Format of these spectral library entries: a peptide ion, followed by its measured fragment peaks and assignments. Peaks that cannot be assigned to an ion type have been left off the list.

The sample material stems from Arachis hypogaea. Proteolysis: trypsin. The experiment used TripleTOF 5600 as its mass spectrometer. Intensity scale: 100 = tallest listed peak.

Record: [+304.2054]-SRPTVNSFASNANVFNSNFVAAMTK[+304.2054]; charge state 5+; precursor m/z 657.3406
451.3181, 100 [y_1]
1264.6854, 69 [b_9]
552.3634, 61 [y_2]
1650.8313, 54 [b_13]
1351.7168, 51 [b_10]
1046.5856, 50 [b_7]
1465.7719, 42 [b_11]
1193.6600, 39 [b_8]
1536.8031, 39 [b_12]
1333.7211, 27 [b_10-H2O]
1447.7643, 25 [b_11-H2O]
305.2134, 23 [whole tag]
959.5685, 20 [b_6]
1749.9154, 20 [b_14]
548.3364, 19 [b_2]
588.3240, 17 [b_8-H2O²⁺]
1236.6923, 16 [a_9]
Reliability: firm, 99%

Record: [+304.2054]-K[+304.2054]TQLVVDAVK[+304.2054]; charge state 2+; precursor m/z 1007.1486
451.3157, 100 [y_1]
621.4130, 48 [y_3]
1392.8495, 41 [b_7]
737.5018, 39 [b_1]
966.6154, 32 [b_3]
1276.7715, 28 [y_9]
1463.8701, 21 [b_8]
1562.9812, 20 [b_9]
934.5737, 17 [y_6]
1277.8177, 15 [b_6]
1079.6941, 14 [b_4]
835.5219, 14 [y_5]
589.8917, 13 [b_5²⁺]
1051.7091, 13 [a_4]
550.3898, 13 [y_2]
998.1358, 13 [p-H2O²⁺]
696.9201, 12 [b_7²⁺]
1178.7732, 12 [b_5]
1259.7365, 11 [y_9-NH3]
736.4381, 9 [y_4]
Reliability: firm, 99%